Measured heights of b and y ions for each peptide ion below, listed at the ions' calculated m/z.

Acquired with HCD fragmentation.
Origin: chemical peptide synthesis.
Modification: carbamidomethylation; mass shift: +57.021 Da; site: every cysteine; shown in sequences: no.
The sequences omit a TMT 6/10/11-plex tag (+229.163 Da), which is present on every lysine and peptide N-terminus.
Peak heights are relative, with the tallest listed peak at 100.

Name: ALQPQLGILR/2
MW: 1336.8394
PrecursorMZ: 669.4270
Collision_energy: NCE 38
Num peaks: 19
175.119 50 y1
288.203 6 y2
301.207 59 b1
398.756 1 y7^2+
401.287 2 y3
414.291 49 b2
458.309 8 y4
542.350 100 b3
571.393 6 y5
639.403 3 b4
699.451 3 y6
767.461 22 b5
796.504 68 y7
880.545 9 b6
924.562 19 y8
937.567 27 b7
1037.647 24 y9
1050.651 11 b8
1163.735 10 b9

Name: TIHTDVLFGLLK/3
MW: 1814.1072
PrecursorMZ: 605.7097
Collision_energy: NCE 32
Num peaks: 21
291.184 5 b3^2+
341.708 5 b4^2+
376.276 27 y1
399.221 90 b5^2+
444.302 3 b2
448.756 100 b6^2+
489.360 35 y2
505.298 38 b7^2+
578.832 7 b8^2+
581.361 5 b3
602.444 12 y3
607.343 25 b9^2+
659.465 50 y4
663.885 2 b10^2+
797.435 6 b5
806.534 37 y5
896.504 6 b6
919.618 9 y6
1009.588 5 b7
1018.686 2 y7
1213.678 1 b9

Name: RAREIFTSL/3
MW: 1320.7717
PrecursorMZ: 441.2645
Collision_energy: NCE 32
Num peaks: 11
132.102 100 y1
193.639 3 b1^2+
219.134 78 y2
307.208 25 b3^2+
320.182 3 y3
371.730 39 b4^2+
386.271 4 b1
428.272 30 b5^2+
501.806 68 b6^2+
552.330 62 b7^2+
595.846 65 b8^2+

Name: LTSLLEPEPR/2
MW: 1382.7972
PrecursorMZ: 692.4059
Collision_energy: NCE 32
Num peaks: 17
175.119 9 y1
272.172 100 y2
343.254 17 b1
444.302 8 b2
498.267 69 y4
531.334 9 b3
627.310 4 y5
644.418 22 b4
740.394 6 y6
757.502 27 b5
853.478 4 y7
886.545 86 b6
940.510 9 y8
983.597 3 b7
1041.557 24 y9
1112.640 53 b8
1209.693 2 b9

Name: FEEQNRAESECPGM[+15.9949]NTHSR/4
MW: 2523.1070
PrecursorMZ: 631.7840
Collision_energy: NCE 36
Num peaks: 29
175.119 8 y1
200.109 3 y3^2+
250.632 2 y4^2+
262.151 13 y2
307.654 2 y5^2+
377.239 4 b1
381.172 3 y6^2+
399.210 15 y3
409.682 2 y7^2+
458.209 16 y8^2+
500.258 14 y4
506.281 5 b2
517.267 6 b6^2+
538.224 2 y9^2+
552.785 5 b7^2+
614.300 29 y5
617.307 28 b8^2+
635.324 6 b3
660.823 24 b9^2+
725.344 100 b10^2+
761.336 7 y6
805.359 64 b11^2+
818.357 9 y7
853.886 2 b12^2+
877.425 2 b5
882.396 25 b13^2+
915.410 11 y8
955.914 2 b14^2+
1012.936 1 b15^2+